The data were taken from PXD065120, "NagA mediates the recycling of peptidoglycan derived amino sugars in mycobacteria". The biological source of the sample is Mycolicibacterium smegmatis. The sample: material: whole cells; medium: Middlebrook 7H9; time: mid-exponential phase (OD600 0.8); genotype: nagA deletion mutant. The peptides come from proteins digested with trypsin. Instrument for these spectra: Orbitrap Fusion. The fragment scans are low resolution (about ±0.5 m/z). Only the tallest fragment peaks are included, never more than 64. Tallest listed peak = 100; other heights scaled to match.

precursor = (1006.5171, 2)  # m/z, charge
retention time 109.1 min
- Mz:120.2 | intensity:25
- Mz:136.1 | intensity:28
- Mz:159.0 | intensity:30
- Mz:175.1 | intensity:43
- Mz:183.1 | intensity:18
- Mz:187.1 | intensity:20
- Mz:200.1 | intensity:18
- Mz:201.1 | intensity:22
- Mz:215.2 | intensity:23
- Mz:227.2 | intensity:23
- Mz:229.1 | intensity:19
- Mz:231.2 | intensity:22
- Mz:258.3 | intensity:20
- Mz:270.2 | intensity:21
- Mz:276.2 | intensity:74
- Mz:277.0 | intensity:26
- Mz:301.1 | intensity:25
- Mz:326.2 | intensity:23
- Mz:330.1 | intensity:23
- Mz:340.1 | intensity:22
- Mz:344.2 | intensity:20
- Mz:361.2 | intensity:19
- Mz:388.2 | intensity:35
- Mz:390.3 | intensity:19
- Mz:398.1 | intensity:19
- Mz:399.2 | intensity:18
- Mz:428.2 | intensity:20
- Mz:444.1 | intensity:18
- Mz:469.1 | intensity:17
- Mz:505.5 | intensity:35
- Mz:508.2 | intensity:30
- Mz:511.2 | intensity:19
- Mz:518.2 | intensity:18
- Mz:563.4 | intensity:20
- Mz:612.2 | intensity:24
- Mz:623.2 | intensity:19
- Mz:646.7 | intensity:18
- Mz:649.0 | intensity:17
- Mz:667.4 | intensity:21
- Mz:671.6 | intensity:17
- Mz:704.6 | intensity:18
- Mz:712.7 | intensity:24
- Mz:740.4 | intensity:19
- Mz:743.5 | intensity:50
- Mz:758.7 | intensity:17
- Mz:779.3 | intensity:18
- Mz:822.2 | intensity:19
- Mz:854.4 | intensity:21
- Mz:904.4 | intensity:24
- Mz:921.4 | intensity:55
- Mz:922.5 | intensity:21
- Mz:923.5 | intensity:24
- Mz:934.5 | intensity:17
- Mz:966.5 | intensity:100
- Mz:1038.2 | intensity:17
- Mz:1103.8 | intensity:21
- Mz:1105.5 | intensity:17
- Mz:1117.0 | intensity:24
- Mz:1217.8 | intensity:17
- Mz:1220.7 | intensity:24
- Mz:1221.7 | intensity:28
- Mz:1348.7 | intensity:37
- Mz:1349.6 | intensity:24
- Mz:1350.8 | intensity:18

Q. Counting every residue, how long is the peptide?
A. Its length is 21 residues.

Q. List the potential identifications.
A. GAFMGVTGADAIAALFAATTR, probability 99%

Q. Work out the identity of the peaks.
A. 120.2 -> F immonium, 175.1 -> y1, 258.3 -> y2-H2O or b3-H2O, 276.2 -> y2 or b3, 563.4 -> b6, 646.7 -> y13(2+), 779.3 -> y7, 921.4 -> y9, 922.5 -> y9 M+1, 1220.7 -> y12, 1348.7 -> y14, 1349.6 -> y14 M+1

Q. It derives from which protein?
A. SnoaL-like domain-containing protein (MSMEG_1581, A0QSS2), residues 38 to 58.

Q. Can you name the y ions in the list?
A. y1, y7, y9, y12, y13 and y14.

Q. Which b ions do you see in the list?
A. b6.